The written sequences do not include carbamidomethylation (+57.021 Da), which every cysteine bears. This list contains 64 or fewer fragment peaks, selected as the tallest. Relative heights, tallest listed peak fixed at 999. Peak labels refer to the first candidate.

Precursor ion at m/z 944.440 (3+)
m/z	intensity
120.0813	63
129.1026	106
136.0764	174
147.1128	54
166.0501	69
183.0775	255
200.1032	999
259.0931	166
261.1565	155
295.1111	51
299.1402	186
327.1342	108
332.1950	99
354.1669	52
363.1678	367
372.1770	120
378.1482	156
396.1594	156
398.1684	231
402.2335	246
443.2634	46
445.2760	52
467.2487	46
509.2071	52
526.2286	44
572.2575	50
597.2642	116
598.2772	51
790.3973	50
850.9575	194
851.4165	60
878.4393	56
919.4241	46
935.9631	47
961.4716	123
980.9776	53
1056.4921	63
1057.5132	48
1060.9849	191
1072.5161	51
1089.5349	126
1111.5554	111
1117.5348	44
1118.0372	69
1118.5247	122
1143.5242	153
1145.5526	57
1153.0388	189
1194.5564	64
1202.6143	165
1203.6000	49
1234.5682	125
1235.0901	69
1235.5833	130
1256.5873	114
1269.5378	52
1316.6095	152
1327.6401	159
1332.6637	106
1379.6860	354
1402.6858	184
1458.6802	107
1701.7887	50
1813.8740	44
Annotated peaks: 147.1128 -> y1, 261.1565 -> y2, 332.1950 -> y3, 445.2760 -> y4, 790.3973 -> y7, 919.4241 -> y8, 1056.4921 -> y9, 1143.5242 -> y10, 572.2575 -> y10++, 1256.5873 -> y11, 1327.6401 -> y12, 1458.6802 -> y13, 1813.8740 -> y16, 980.9776 -> y17++, 1060.9849 -> y18++, 1117.5348 -> y19++, 1153.0388 -> y20++, 1234.5682 -> y21++, 200.1032 -> b2, 363.1678 -> b3, 526.2286 -> b4, 597.2642 -> b5, 129.1026 -> y1-H2O, 183.0775 -> b2-NH3, 509.2071 -> b4-NH3, 259.0931 -> internal EE, 299.1402 -> internal YY-CO, 327.1342 -> internal YY, 398.1684 -> internal YYA, 120.0813 -> immonium F, 136.0764 -> immonium Y, 1118.0372 -> y19++ 13C
Top hit: AQYYAICFLNQMALSHEESELANK isolated at M+1
Confidence in the match: probable, 90%
Modified residues: only the fixed ones
Matched intensity: 58%
Backbone bonds with an ion: 18 of 23
Precursor neutral mass: 2830.298 Da (M+1 peak)
Residues the ladder does not order: A1-Q2, L9-Q11, E18-E20

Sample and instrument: Sample organism: Homo sapiens. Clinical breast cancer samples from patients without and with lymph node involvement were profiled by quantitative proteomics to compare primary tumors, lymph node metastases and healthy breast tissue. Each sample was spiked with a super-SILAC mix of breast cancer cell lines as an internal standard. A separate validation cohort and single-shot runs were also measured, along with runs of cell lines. The sample: material: cell line. Cleaved with trypsin. Ion dissociation was performed by HCD.